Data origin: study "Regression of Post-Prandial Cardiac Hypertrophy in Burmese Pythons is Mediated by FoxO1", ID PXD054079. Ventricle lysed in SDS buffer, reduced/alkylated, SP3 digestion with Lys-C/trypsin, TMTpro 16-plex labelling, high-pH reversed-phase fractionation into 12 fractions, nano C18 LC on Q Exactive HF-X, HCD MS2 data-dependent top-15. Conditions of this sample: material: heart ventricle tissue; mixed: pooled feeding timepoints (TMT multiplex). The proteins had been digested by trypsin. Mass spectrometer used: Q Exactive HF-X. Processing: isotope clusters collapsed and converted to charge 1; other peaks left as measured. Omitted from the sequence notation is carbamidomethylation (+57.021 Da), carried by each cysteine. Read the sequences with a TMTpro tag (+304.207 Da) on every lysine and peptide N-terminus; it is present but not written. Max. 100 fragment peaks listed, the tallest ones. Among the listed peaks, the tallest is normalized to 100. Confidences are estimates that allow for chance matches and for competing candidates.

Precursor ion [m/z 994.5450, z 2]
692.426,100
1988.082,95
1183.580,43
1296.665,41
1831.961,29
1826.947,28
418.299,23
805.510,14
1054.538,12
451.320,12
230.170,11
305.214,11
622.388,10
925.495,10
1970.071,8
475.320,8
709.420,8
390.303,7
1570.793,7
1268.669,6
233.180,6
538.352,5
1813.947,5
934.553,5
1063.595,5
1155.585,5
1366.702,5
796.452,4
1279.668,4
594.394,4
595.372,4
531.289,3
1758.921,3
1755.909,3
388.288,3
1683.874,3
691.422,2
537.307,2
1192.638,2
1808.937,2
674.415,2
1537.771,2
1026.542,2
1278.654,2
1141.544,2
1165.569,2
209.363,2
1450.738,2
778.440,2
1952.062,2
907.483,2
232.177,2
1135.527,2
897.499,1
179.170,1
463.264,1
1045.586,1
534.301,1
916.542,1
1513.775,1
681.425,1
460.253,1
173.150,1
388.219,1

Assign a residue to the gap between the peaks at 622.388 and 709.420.
It works out to 87.032, which fits serine (S) (residue mass 87.032).

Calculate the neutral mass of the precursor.
Neutral mass = 2 × (m/z − 1.00728) = 1987.075 Da.

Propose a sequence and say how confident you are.
LGFSSEEELPGSK, firm

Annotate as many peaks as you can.
ion	m/z
cleaved tag	305.21
a1	390.30
b1	418.30
y1	451.32
b2	475.32
y2	538.35
a3	594.39
y3	595.37
b3	622.39
y4-H2O	674.42
a4	681.43
y4	692.43
b4	709.42
b5-H2O	778.44
b5	796.45
y5	805.51
a6	897.50
b6-H2O	907.48
y6-H2O	916.54
b6	925.50
y6	934.55
a7	1026.54
y7-H2O	1045.59
b7	1054.54
y7	1063.60
a8	1155.59
b8-H2O	1165.57
b8	1183.58
y8	1192.64
a9	1268.67
b9-H2O	1278.65
y9	1279.67
b9	1296.67
y10	1366.70
b11	1450.74
y11	1513.78
b12	1537.77
y12	1570.79
parent	1988.08